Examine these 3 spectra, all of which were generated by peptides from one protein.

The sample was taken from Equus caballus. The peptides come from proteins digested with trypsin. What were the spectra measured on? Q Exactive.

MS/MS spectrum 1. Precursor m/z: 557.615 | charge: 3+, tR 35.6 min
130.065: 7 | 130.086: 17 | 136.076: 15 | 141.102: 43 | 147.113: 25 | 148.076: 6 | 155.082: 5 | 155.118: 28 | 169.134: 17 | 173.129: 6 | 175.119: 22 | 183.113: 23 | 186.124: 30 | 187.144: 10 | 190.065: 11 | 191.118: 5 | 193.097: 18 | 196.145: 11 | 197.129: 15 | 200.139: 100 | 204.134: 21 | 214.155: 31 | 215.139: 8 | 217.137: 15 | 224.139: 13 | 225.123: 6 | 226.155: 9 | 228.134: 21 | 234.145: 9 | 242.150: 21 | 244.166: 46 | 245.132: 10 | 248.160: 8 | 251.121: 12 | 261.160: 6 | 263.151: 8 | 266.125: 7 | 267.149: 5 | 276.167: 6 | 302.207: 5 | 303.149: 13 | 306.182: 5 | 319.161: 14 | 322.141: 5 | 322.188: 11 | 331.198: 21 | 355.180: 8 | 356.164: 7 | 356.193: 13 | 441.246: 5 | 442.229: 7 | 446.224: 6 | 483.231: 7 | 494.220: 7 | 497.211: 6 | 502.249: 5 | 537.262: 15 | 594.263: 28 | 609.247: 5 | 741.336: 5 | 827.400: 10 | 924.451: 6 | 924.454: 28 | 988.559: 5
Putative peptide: NIQIMFPGSSHQPSK [high, 99%]
Ion assignments: y1-17 (130.09); y1 (147.11); a2 (200.14); b2 (228.13); y2 (234.15); y3 (331.20); b3 (356.19); y4-18 (441.25); y4-17 (442.23); int PGSSHQ (594.26); y8 (827.40); y9 (924.45)

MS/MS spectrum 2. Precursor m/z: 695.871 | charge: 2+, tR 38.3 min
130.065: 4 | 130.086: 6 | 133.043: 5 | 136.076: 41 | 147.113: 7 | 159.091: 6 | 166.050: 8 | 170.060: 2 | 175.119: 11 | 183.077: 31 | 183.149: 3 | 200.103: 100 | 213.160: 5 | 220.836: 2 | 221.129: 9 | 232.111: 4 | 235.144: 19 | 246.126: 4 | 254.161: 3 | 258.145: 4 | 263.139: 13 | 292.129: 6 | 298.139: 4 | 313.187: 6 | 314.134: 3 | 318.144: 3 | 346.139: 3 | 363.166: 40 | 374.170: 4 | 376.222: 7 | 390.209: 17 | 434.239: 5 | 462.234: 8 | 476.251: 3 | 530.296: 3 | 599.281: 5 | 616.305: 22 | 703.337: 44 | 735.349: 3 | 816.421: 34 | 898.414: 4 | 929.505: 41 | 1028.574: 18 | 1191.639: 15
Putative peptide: AQYVLISPEAGSR [high, 99%]
Ion assignments: immonium Y (136.08); y1 (175.12); b2-17 (183.08); b2 (200.10); int VL (213.16); int YV-28 (235.14); int YV (263.14); int QY (292.13); int PEA (298.14); int SPE (314.13); b3-17 (346.14); b3 (363.17); int YVL (376.22); y4 (390.21); a4 (434.24); b4 (462.23); y6-17 (599.28); y6 (616.31); y7 (703.34); y8 (816.42); y9 (929.51); y10 (1028.57); y11 (1191.64)

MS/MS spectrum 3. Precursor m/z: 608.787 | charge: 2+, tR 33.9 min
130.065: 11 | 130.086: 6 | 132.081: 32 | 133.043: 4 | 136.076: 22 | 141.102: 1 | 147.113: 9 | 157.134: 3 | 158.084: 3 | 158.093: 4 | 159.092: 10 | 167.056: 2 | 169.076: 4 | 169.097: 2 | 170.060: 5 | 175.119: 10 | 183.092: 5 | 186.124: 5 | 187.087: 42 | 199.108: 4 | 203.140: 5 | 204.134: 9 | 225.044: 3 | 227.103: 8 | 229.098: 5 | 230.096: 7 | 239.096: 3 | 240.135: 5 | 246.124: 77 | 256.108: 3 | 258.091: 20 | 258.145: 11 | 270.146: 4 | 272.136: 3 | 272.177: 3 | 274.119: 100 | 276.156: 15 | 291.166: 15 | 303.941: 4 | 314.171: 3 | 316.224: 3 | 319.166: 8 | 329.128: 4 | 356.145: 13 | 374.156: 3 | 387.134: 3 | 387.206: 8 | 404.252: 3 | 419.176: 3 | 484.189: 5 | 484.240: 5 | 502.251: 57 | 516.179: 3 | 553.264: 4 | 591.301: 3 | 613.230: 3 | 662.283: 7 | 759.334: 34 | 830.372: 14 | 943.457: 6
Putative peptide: SWIAPC(cam)PEEK [high, 99%]
Ion assignments: y1-17 (130.09); immonium C(cam) (133.04); int AP-28 (141.10); y1 (147.11); immonium W (159.09); int AP (169.10); int PE-28 (199.11); int PE (227.10); int PC(cam)-28 (230.10); a2 (246.12); b2-18 (256.11); int PC(cam) (258.09); y2-18 (258.15); b2 (274.12); y2 (276.16); int APC(cam) (329.13); int PEE (356.15); int C(cam)PE (387.13); b3 (387.21); int PC(cam)PE (484.19); y4-18 (484.24); y4 (502.25); int C(cam)PEE (516.18); int PC(cam)PEE (613.23); y5 (662.28); y6 (759.33); y7 (830.37); y8 (943.46)

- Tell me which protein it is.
  Phosphatidylinositol-glycan-specific phospholipase D (GPLD1, A0A3Q2LG05).

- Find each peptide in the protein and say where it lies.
  NIQIMFPGSSHQPSK (354-368), SWIAPCPEEK (782-791), AQYVLISPEAGSR (792-804).

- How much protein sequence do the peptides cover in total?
  Coverage by residue: 38 of 867 (4%).